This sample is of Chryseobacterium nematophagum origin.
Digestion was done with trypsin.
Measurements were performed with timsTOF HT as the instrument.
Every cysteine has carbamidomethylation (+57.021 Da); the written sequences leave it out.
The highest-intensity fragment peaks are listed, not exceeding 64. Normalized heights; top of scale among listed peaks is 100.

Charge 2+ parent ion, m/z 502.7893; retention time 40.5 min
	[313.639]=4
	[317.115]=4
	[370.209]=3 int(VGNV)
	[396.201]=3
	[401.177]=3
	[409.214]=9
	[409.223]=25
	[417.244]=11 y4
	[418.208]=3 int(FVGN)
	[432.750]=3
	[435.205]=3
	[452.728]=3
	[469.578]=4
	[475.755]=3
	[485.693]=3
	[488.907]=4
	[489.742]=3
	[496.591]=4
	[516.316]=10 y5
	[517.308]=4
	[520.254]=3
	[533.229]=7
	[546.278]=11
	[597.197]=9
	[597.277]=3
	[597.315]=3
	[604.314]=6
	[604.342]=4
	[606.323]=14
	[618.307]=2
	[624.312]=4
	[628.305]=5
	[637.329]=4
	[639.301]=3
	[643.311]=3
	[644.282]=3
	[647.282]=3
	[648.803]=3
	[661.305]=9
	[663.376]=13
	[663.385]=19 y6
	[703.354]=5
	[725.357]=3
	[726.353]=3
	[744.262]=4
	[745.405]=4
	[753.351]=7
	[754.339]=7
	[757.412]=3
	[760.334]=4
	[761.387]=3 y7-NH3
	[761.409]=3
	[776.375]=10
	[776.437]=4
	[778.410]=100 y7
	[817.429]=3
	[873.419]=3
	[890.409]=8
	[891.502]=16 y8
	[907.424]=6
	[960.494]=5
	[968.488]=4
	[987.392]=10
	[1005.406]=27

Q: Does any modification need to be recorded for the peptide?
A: None.

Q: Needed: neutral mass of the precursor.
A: (m/z − 1.00728) × 2 = 1003.564 Da.

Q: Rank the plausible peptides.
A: {"LIDFVGNVK": "firm"}